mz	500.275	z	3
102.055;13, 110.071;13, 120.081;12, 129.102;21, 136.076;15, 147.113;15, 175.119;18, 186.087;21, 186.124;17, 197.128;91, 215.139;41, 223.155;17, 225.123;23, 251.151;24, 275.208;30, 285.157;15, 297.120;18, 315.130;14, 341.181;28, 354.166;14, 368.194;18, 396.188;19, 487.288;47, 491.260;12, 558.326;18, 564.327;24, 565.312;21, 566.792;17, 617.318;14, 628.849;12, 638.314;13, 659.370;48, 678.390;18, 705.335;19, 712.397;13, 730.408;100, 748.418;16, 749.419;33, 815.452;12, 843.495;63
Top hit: ELEANVLATAPDKK
Match probability: 0.99
Modified residues: none; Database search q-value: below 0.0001; Protein: Structural maintenance of chromosomes protein 4 (SMC4, Q9NTJ3); Residues: 841-854; Precursor neutral mass: 1497.803 Da; Order not shown by the fragments: E1-L2, A4-V6, P11-D12
Labelled peaks:
m/z 102.06: a1
m/z 129.10: y1-H2O
m/z 147.11: y1
m/z 186.09: internal AN
m/z 215.14: a2
m/z 225.12: b2-H2O
m/z 275.21: y2
m/z 285.16: internal ANV
m/z 297.12: internal EAN-H2O
m/z 315.13: internal EAN
m/z 341.18: internal PDK
m/z 354.17: b3-H2O
m/z 487.29: y4
m/z 558.33: y5
m/z 564.33: y11++
m/z 628.85: y12++
m/z 638.31: b6-H2O
m/z 659.37: y6
m/z 712.40: y7-H2O
m/z 730.41: y7
m/z 843.50: y8

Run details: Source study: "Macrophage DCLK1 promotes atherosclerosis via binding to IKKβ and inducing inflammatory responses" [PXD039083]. In terms of species, the sample is from Homo sapiens. Lysates of 293T cells transfected with Flag-DCLK1 were immunoprecipitated with anti-Flag antibody or control IgG on Protein A+G agarose; LC-MS/MS on Q Exactive Plus. The sample: strain: HEK293T; material: cell lysate immunoprecipitate; genotype: Flag-DCLK1 overexpression; extract: co-immunoprecipitation. Cleaved with trypsin. Setup: Q Exactive Plus, HCD.